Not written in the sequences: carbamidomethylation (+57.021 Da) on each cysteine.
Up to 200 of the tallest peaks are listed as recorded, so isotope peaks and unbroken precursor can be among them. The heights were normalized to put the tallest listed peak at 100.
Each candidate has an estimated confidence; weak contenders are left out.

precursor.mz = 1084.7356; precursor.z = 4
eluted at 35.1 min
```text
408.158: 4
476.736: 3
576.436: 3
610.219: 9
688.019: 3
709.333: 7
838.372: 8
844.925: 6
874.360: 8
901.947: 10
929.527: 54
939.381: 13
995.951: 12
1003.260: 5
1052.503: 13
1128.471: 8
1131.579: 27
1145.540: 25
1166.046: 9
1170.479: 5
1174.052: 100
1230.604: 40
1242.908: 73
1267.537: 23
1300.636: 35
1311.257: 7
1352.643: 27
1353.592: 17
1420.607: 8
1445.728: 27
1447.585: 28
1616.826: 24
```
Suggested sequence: FMESDPPRNEDEWGGEIGGETEADAGNGSAVSDPTWELKR
How sure: 0.90
Lower-ranked matches: nothing close
Precursor mass error: +4.6 ppm
Cleavages seen: 13 of 39
Organism: Arabidopsis thaliana
Order not shown by the fragments: F1-E3, S4-D5, P6-E12, W13-G15, G19-E20, T21-A23, D24-A25, G26-N27, G28-V31, S32-D33, P34-R40
Ions assigned: b3 (408.16); b5 (610.22); internal PPRNED (709.33); b15(2+) (874.36); y17(2+) (901.95); y7 (929.53); y20(2+) (1052.50); y9 (1131.58); y22(2+) (1145.54); y23(2+) (1174.05); y24(2+) (1230.60); y35(3+) (1242.91); b23(2+) (1267.54); y13 (1445.73); b12 (1447.59); y15 (1616.83)

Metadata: Sample from Arabidopsis thaliana. The study asks how loss of ABC1 atypical kinases changes the protein composition of chloroplast plastoglobules and thylakoids in Arabidopsis. Wild type and null mutants abc1k1, abc1k3 and abc1k6 were grown on soil, and plastoglobule and thylakoid proteins were separated on two gels (biological replicates). Each lane was cut into gel slices and analysed by label-free LC-MS/MS. Sample details: strain: Col-0; time: 2.5 weeks growth; medium: soil, 16 hour photoperiod. The protein sample was treated with trypsin for digestion. Which instrument? Q Exactive.